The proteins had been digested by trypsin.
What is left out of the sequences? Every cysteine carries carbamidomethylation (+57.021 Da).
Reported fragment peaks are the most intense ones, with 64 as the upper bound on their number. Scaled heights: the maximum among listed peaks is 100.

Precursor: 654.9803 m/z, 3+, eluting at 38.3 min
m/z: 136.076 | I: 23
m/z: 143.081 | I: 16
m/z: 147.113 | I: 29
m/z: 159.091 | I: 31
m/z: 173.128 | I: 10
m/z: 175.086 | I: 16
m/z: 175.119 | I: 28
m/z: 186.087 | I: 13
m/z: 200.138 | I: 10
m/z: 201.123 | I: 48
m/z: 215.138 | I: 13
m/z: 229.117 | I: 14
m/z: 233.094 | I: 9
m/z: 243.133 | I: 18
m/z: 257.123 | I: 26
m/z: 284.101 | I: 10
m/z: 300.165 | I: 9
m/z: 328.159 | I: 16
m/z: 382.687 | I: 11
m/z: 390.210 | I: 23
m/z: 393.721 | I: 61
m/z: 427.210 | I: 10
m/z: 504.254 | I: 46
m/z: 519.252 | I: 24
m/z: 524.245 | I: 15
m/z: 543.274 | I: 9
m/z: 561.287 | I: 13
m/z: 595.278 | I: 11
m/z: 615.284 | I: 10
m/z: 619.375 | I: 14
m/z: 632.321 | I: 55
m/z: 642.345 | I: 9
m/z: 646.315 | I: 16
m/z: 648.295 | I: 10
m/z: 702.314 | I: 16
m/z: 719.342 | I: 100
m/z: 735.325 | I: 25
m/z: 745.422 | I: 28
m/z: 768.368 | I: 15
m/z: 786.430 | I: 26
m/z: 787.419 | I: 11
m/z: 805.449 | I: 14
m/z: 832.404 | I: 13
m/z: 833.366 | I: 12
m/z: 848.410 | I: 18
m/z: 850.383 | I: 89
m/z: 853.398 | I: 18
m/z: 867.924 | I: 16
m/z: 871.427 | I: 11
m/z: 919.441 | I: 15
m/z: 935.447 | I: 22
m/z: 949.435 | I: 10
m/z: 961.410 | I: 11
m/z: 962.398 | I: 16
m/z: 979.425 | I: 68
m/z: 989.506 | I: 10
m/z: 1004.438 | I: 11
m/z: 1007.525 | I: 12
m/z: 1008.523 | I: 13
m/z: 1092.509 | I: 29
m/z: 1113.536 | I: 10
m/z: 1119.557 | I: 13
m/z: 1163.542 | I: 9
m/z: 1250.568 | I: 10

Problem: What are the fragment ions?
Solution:
175.12  y1 +R
390.21  y3 +SQ
504.25  y4 +N
719.34  y6 +SQ
850.38  y7 +M
979.43  y8 +E
1092.51  y9 +L
1163.54  y10 +A
1250.57  y11 +S
143.08  b2 +AA
257.12  b3 +N
328.16  b4 +A
871.43  b11
615.28  y5-17
702.31  y6-17
833.37  y7-17
961.41  y8-18
962.40  y8-17
524.25  b7-17
595.28  b8-17
300.17  a4
186.09  internal AN
215.14  internal LE-28
243.13  internal LE

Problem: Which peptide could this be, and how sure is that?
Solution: AANAGGVATSALEMSQNSQR
Probability correct: 0.99

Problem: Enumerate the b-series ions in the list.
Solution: b2, b3, b4 and b11.